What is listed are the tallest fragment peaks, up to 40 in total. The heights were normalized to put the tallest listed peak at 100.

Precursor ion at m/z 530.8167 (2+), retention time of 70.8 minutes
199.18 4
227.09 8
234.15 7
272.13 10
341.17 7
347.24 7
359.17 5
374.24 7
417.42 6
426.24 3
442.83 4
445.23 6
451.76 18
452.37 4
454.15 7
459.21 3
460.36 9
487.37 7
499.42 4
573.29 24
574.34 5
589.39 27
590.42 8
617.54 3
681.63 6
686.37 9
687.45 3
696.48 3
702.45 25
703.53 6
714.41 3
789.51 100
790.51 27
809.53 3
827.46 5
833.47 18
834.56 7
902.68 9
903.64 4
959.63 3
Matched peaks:
  234.15 y2
  347.24 y3
  460.36 y4
  589.39 y5
  702.45 y6
  789.51 y7
  902.68 y8
  451.76 y8(2+)
  959.63 y9
  272.13 b3
  359.17 b4
  714.41 b7
  827.46 b8
  341.17 b4-18
  696.48 b7-18
  809.53 b8-18
  573.29 a6
  686.37 a7
  590.42 y5+i
  703.53 y6+i
  790.51 y7+i
  903.64 y8+i
Assignment: TGISIEIISK, probability 99%
Chemical formula: C47H85N11O16 | Precursor error: +1.2 ppm | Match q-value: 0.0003 | Protein match: phenylalanine--tRNA ligase (pheS, Q601U5) | Location: 70-79 | Measured neutral mass: 1059.619 Da

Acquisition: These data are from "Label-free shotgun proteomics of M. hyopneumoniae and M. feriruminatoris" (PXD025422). Organisms in this study: Mesomycoplasma hyopneumoniae 232 and Mycoplasma feriruminatoris. Conditions of this sample: strain: 232; material: cells; medium: Hayflick medium without glucose with 0.5% sodium pyruvate; time: 48 h growth. The proteins had been digested by trypsin. How were the spectra acquired? On LTQ Orbitrap Velos, using CID. Expect fragment mass errors of up to 0.5 m/z.